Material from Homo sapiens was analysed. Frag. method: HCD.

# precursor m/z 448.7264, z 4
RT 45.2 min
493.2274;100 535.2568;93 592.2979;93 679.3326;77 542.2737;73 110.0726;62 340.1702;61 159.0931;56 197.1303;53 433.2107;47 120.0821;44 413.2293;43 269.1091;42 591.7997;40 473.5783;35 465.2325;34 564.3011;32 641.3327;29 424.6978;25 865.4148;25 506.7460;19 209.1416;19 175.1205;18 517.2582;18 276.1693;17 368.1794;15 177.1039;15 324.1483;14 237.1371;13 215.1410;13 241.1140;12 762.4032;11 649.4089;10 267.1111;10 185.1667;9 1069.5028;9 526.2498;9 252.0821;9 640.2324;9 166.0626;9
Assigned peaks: 110.0726 -> imm H; 120.0821 -> imm F; 159.0931 -> imm W; 175.1205 -> y1; 209.1416 -> int HV-CO; 215.1410 -> a2; 237.1371 -> int HV; 241.1140 -> int MH-CO; 267.1111 -> int HE; 269.1091 -> int MH; 276.1693 -> y2; 324.1483 -> int WH; 340.1702 -> y5++; 368.1794 -> int MHV; 413.2293 -> y3; 424.6978 -> y6-NH3++; 433.2107 -> y6++; 473.5783 -> y11+++; 493.2274 -> b4-H2O; 506.7460 -> y7++; 517.2582 -> y12+++; 526.2498 -> y8-H2O++; 535.2568 -> y8++; 542.2737 -> y4; 591.7997 -> y9++; 592.2979 -> b5-H2O; 641.3327 -> y10++; 679.3326 -> y5; 762.4032 -> b7-H2O; 865.4148 -> y6; 1069.5028 -> y8
Rank 1: ELMHVLGFWHEHTR, probability 99%
Molecular formula: C82H118N24O20S | Calculated monoisotopic mass: 1790.8675 Da | Share of listed intensity explained: 86% | Organism: Homo sapiens